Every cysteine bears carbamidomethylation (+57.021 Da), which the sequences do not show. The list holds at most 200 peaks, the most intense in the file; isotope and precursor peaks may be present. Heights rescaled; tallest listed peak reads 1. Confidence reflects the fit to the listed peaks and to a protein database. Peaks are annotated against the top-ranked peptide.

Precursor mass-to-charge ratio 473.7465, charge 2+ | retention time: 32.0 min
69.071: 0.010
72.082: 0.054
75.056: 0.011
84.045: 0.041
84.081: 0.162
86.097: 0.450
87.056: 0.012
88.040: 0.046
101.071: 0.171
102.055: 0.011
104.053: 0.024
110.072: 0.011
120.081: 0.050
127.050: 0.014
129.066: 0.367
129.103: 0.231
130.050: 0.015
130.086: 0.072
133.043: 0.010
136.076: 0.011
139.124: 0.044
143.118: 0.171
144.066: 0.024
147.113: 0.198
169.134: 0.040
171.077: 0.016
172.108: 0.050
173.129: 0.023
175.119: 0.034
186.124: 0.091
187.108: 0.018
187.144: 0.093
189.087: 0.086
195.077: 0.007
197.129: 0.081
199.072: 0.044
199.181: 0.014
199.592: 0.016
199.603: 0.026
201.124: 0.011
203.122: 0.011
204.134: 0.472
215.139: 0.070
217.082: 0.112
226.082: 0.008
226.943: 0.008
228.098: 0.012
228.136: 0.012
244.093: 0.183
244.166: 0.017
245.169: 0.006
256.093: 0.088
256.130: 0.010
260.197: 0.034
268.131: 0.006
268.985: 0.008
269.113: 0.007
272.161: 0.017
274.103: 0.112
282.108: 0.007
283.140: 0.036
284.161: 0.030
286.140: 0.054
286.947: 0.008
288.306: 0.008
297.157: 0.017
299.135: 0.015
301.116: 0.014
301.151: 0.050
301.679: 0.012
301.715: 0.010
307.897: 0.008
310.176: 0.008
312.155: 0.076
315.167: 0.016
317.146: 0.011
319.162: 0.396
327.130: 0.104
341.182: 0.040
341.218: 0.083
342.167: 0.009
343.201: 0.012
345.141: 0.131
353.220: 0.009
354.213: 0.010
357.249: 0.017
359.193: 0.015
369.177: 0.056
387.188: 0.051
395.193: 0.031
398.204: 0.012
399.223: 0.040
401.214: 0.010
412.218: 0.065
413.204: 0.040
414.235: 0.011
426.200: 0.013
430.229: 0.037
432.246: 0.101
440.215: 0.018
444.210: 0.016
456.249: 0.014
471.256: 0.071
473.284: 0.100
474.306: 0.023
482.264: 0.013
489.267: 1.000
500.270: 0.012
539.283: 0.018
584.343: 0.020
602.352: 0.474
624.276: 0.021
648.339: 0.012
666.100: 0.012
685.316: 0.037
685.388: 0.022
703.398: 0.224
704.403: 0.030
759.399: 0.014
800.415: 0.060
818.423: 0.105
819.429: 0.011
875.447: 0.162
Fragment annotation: 84.081 (immonium K-NH3), 86.097 (immonium L/I), 88.040 (immonium D), 101.071 (a2), 129.066 (b2), 129.103 (y1-H2O), 130.086 (y1-NH3), 147.113 (y1), 186.124 (y2-H2O), 187.108 (y2-NH3), 187.144 (internal TL-CO), 189.087 (internal DT-CO), 197.129 (internal TL-H2O), 199.072 (internal DT-H2O), 204.134 (y2), 215.139 (internal TL), 217.082 (internal DT), 226.082 (b3-H2O), 244.093 (b3), 256.093 (internal GDT-H2O), 272.161 (internal TLG), 274.103 (internal GDT), 286.140 (internal GLD), 301.151 (y3-H2O), 301.679 (y6^2), 317.146 (a4), 319.162 (y3), 327.130 (b4-H2O), 343.201 (y7-H2O^2), 345.141 (b4), 387.188 (internal GDTL), 399.223 (internal LGLD), 414.235 (y4-H2O), 432.246 (y4), 440.215 (b5-H2O), 471.256 (y5-H2O), 489.267 (y5), 584.343 (y6-H2O), 602.352 (y6), 685.388 (y7-H2O), 703.398 (y7), 704.403 (y7 iso1), 800.415 (y8-H2O), 818.423 (y8), 819.429 (y8 iso1), 875.447 (y9)
Match: AGDTLGLDGK (confident, 99%)
Theoretical neutral mass: 945.4767 Da
Mass error: +1.8 ppm
Backbone bonds with an ion: 9 of 9
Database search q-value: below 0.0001
Protein match: Aminopeptidase P family protein (FUT82_13130, A0A0B7GR24)
Location: 106-115
Stretches of unproven order: none

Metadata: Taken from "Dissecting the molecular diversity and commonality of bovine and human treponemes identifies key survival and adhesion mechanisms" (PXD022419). Sample details: organism: Treponema phagedenis; material: cell pellet. enzyme=trypsin. Mass spectrometer: Q Exactive.